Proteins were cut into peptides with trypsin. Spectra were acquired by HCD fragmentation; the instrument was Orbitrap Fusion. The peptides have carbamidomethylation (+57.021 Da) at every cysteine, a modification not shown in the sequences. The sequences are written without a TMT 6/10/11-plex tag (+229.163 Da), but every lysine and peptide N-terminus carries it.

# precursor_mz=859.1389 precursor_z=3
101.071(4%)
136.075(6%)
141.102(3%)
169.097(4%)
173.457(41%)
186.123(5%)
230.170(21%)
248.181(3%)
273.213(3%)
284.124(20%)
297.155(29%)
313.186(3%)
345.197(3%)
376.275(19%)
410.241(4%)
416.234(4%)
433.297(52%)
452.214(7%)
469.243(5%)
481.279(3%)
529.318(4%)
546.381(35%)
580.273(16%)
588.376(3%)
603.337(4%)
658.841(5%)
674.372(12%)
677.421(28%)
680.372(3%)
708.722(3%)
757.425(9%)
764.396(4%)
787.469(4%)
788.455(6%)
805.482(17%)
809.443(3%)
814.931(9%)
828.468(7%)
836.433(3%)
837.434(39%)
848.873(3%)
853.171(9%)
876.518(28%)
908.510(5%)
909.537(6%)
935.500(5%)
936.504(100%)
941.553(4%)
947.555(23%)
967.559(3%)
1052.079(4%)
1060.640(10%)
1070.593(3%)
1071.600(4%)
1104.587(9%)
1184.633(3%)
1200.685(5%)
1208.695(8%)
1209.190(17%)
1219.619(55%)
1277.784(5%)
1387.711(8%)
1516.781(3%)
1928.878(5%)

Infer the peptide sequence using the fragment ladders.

A neutral mass of 2574.395 Da follows from the precursor at m/z 859.1389 with charge 3+.

In the y series, reading runs from the C-terminus and begins at water plus a proton (19.018):
y1 376.275: +357.257 = K(+229.16)
y2 433.297: +57.022 = G
y3 546.381: +113.084 = L/I
y4 677.421: +131.040 = M
y5 805.482: +128.061 = Q
y6 876.518: +71.036 = A
y7 947.555: +71.037 = A
y8 1060.640: +113.085 = L/I
Gap between the last y ion and the whole peptide (MH+): 1514.76 = a gap, left open

The b series goes from the N-terminus, and its starting value is a proton (1.007):
b? 603.337: +602.330 = a gap, left open
b? 674.372: +71.035 = A
b? 837.434: +163.062 = Y
b? 936.504: +99.070 = V
b? 1104.587: +168.083 = possibly A + P (order not shown)
b? 1219.619: +115.032 = D
b? 1387.711: +168.092 = possibly A + P (order not shown)

From b 1387.711, y 1060.640 and the neutral mass: 128.06 = Q

So far the sequence reads (602.330 Da)AYV(168.083 Da)D(168.092 Da)QLAAQMLGK, with masses in place of the unread parts. Read L as L or I.

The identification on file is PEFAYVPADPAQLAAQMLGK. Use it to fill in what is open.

- [TMT6plex]-PEF: calculated 602.327, observed 602.330
- PA: calculated 168.090, observed 168.083
- PA: calculated 168.090, observed 168.092
The whole peptide comes to 2574.392 Da, against 2574.395 measured.

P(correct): 99%
Assignments:
- b6, 936.504
- b9, 1219.619
- y2, 433.297
- b5, 837.434
- y3, 546.381
- int(PAQ), 297.155
- y6, 876.518
- y4, 677.421
- y7, 947.555
- tag ion, 230.170
- int(PAD), 284.124
- y1, 376.275
- y5, 805.482
- int(PADPAQ), 580.273
- b4, 674.372
- y8, 1060.640
- b8, 1104.587
- b11, 1387.711
- int(PADPA), 452.214
- imm(Y), 136.075
- y5-NH3, 788.455
- a6, 908.510
- int(PA), 169.097
- int(PAQL), 410.241
- b3, 603.337
- imm(Q), 101.071
- int(PAQLA), 481.279
- int(PA-CO), 141.102
- a5, 809.443
- int(AQL), 313.186